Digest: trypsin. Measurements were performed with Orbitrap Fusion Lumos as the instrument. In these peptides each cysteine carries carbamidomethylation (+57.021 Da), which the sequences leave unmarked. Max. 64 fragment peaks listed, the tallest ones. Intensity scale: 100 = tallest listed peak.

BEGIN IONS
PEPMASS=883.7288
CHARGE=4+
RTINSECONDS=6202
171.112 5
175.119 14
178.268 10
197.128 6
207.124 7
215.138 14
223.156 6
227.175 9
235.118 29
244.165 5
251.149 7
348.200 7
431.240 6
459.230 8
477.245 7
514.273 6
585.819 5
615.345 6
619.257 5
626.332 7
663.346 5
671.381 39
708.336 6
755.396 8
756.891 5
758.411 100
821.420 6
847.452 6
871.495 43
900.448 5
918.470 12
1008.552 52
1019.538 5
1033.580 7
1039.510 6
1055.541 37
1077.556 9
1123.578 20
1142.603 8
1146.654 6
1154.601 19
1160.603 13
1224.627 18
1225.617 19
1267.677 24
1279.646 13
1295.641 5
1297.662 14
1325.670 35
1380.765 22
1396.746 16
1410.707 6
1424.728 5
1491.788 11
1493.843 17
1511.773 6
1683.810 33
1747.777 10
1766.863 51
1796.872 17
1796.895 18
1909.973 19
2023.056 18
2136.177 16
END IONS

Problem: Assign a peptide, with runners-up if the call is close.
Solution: ELPHLGSIQNAHVLLLLGDSVTTDHISPAGSIAR, very strong

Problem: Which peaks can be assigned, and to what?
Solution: 171.112 LG internal; 175.119 y1; 207.124 PH-CO internal; 215.138 a2; 223.156 HL-CO internal; 227.175 LL internal; 235.118 PH internal; 251.149 HL internal; 348.200 LPH internal; 459.230 b4-H2O; 477.245 b4; 663.346 y13²⁺; 671.381 y7; 755.396 b14²⁺; 758.411 y8; 847.452 b8; 871.495 y9; 1008.552 y10; 1123.578 y11; 1142.603 b11-H2O; 1160.603 b11; 1224.627 y12; 1279.646 b12-H2O; 1297.662 b12; 1325.670 y13; 1396.746 b13; 1424.728 y14; 1491.788 b14-H2O; 1511.773 y15; 1683.810 y17; 1796.895 y18; 1909.973 y19; 2023.056 y20; 2136.177 y21

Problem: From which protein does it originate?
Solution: aconitate hydratase (g.43135, A0A1B6FJ31, Cuerna arida), residues 419 to 452 (shared; other genes: 1).